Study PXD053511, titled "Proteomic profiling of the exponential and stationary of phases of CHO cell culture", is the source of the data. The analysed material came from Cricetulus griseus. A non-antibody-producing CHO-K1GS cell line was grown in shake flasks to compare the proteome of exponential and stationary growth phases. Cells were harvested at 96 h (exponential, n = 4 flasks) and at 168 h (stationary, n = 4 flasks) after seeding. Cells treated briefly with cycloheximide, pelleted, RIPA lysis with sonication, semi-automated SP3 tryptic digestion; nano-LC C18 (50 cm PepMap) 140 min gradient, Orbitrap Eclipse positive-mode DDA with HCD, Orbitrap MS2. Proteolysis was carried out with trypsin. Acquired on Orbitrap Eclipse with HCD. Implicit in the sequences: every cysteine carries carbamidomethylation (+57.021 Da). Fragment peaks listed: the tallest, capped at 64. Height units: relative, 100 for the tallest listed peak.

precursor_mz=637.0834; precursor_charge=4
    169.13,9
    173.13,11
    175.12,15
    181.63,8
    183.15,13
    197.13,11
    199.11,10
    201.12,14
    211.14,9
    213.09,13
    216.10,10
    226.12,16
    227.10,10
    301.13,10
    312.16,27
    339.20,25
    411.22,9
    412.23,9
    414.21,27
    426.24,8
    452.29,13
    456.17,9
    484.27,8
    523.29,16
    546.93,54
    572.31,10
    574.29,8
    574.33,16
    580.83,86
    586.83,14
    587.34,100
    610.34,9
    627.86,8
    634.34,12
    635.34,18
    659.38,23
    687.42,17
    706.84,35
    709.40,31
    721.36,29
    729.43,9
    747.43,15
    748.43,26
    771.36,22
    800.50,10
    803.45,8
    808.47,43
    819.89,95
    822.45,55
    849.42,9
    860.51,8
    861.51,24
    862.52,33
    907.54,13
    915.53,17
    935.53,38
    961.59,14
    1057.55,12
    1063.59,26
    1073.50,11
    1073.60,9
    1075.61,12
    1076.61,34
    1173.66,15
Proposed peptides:
1. YHIPVVVVPEGSAS[+27.9949]DTHEQAILR [possible]
2. YHIPVVVVPEGS[+27.9949]ASDTHEQAILR [possible]
Positional isomers that this scan does not fully resolve.
Neutral mass: 2544.304 Da
Identified fragments under the best match:
    169.13,9 = n/a
    173.13,11 = n/a
    175.12,15 = y1
    181.63,8 = n/a
    183.15,13 = n/a
    197.13,11 = n/a
    199.11,10 = n/a
    201.12,14 = n/a
    211.14,9 = n/a
    213.09,13 = n/a
    216.10,10 = internal-GSA
    226.12,16 = n/a
    227.10,10 = n/a
    301.13,10 = b2
    312.16,27 = n/a
    339.20,25 = n/a
    411.22,9 = n/a
    412.23,9 = n/a
    414.21,27 = b3
    426.24,8 = n/a
    452.29,13 = n/a
    456.17,9 = n/a
    484.27,8 = y8²⁺
    523.29,16 = n/a
    546.93,54 = y15³⁺
    572.31,10 = n/a
    574.29,8 = n/a
    574.33,16 = n/a
    580.83,86 = n/a
    586.83,14 = n/a
    587.34,100 = n/a
    610.34,9 = b5
    627.86,8 = n/a
    634.34,12 = n/a
    635.34,18 = n/a
    659.38,23 = n/a
    687.42,17 = n/a
    706.84,35 = y13²⁺
    709.40,31 = b6
    721.36,29 = n/a
    729.43,9 = y6
    747.43,15 = n/a
    748.43,26 = n/a
    771.36,22 = y14²⁺
    800.50,10 = n/a
    803.45,8 = n/a
    808.47,43 = b7
    819.89,95 = y15²⁺
    822.45,55 = n/a
    849.42,9 = n/a
    860.51,8 = n/a
    861.51,24 = n/a
    862.52,33 = n/a
    907.54,13 = b8
    915.53,17 = n/a
    935.53,38 = n/a
    961.59,14 = n/a
    1057.55,12 = y20-H2O²⁺
    1063.59,26 = n/a
    1073.50,11 = n/a
    1073.60,9 = n/a
    1075.61,12 = n/a
    1076.61,34 = n/a
    1173.66,15 = n/a